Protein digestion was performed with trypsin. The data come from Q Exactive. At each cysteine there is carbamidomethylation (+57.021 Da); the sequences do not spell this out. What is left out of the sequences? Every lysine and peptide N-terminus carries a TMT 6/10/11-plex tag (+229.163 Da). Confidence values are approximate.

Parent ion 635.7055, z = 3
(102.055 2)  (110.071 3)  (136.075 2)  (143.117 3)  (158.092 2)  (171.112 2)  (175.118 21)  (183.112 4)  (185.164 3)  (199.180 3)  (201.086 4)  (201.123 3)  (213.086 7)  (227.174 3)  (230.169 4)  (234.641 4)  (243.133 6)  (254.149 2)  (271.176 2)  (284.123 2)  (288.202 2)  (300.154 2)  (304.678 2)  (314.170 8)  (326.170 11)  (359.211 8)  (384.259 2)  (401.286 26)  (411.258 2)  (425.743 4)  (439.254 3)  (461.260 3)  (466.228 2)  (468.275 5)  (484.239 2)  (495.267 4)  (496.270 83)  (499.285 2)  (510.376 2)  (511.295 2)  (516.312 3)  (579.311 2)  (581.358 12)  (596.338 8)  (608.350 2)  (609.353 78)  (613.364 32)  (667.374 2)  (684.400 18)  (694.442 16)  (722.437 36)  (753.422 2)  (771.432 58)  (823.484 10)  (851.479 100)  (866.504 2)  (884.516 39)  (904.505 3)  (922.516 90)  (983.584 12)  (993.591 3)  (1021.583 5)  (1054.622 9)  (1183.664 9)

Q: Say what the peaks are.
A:
y1 175.118
y2 288.202
y3 401.286
y4 516.312
y5 613.364
y6 684.400
y7 771.432
y8 884.516
y9 983.584
y10 1054.622
y11 1183.664
b1 359.211
b2 496.270
b3 609.353
b4 722.437
b5 851.479
b6 922.516
b7 1021.583
b7++ 511.295
y1-NH3 158.092
y2-NH3 271.176
y3-NH3 384.259
y4-NH3 499.285
y5-NH3 596.338
y6-NH3 667.374
y7-H2O 753.422
y8-H2O 866.504
b6-H2O 904.505
a2 468.275
a3 581.358
a4 694.442
a5 823.484
a7 993.591
AV-CO internal 143.117
AV internal 171.112
IS-H2O internal 183.112
II-CO internal 199.180
EA internal 201.086
IS internal 201.123
PD internal 213.086
II internal 227.174
IE internal 243.133
APD internal 284.123
EAV internal 300.154
IEA internal 314.170
PDL internal 326.170
PDLI internal 439.254
imm E 102.055
imm H 110.071
tag ion 230.169

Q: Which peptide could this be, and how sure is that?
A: EHIIEAVISAPDLIR
P(correct): 99%

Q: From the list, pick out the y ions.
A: y1, y2, y3, y4, y5, y6, y7, y8, y9, y10 and y11.

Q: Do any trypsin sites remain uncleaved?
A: No site was missed.